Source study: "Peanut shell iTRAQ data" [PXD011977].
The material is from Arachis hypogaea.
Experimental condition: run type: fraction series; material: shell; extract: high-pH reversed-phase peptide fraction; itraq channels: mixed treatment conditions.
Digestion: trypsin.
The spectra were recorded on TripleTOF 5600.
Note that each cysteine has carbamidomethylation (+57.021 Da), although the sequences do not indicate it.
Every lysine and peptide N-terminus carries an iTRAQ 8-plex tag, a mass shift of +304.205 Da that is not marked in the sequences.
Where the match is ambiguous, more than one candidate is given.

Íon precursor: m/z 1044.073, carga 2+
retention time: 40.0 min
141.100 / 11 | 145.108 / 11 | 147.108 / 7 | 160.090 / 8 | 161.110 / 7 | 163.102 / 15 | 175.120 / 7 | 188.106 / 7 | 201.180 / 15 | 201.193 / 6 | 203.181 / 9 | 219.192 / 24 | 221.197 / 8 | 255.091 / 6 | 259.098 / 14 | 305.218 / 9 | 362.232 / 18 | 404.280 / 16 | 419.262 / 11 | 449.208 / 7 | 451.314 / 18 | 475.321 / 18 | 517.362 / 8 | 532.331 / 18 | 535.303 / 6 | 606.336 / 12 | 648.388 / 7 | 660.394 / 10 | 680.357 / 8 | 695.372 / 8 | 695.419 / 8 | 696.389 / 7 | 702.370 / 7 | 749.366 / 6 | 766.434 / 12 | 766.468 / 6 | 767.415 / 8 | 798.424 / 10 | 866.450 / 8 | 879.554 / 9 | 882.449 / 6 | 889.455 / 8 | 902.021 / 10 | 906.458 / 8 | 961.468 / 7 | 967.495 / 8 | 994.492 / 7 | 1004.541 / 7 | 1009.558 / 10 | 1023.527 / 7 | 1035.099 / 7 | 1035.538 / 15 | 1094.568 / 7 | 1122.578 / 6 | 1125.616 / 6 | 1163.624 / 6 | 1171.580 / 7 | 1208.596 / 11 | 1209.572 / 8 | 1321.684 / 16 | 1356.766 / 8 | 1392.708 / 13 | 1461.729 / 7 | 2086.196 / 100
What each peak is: [(175.120, "y1"), (362.232, "b1"), (475.321, "b2"), (532.331, "b3"), (535.303, "y4"), (648.388, "y5"), (766.434, "b5"), (889.455, "y7-NH3"), (906.458, "y7"), (1035.538, "p-NH3 2+"), (1094.568, "y9"), (1163.624, "b9-H2O"), (1208.596, "y10"), (1321.684, "y11"), (1392.708, "y12")]
Peptide matches:
1. GLGYALNTSEELNFVR: 0.99
Modified residues: only the fixed ones | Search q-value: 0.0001 | Neutral mass: 2086.131 Da | Order taken from the database: T8-S9, N13-V15